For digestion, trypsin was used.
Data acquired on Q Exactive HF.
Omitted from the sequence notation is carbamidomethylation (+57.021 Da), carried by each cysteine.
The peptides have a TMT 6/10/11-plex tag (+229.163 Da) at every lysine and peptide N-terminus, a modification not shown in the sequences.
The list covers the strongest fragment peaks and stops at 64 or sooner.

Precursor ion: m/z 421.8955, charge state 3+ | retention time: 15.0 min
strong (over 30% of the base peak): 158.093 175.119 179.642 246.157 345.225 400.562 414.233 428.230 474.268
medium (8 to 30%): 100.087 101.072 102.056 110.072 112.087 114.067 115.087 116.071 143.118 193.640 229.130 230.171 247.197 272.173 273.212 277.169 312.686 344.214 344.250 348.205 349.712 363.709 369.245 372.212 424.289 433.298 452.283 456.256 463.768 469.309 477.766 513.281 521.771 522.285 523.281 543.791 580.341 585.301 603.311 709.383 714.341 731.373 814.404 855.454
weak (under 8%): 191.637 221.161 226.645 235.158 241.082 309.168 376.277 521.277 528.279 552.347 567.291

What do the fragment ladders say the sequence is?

The uncharged mass of the precursor at m/z 421.8955 (3+) is 1262.665 Da.

y ladder, read from the C-terminal end, beginning with water plus a proton (19.018):
y1 175.119: +156.101 = R
y2 246.157: +71.038 = A
y3 345.225: +99.068 = V
y4 474.268: +129.043 = E
y5 603.311: +129.043 = E
y6 731.373: +128.062 = Q
Last y -> MH+ (whole peptide): 532.30 = a gap that may be M(+15.99) + R, after taking off the terminal +229.16 (this step gives no order)

That gives [532.30 Da]QEEVAR; these steps do not settle the rest.

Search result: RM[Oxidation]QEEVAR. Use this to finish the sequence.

The gap of 532.30 is [TMT6plex]-RM[Oxidation], calculated 532.299.
The whole peptide comes to 1262.660 Da, against 1262.665 measured.

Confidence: 99%
Fragment annotation: 101.072 imm. Q | 102.056 imm. E | 112.087 imm. R-17 | 158.093 y1-17 | 175.119 y1 | 193.640 b1^2+ | 229.130 y2-17 | 230.171 intact tag | 246.157 y2 | 345.225 y3 | 400.562 prec-64^3+ | 456.256 y4-18 | 469.309 b2-64 | 474.268 y4 | 585.301 y5-18 | 603.311 y5 | 714.341 y6-17 | 731.373 y6 | 814.404 y7-64 | 855.454 b5-64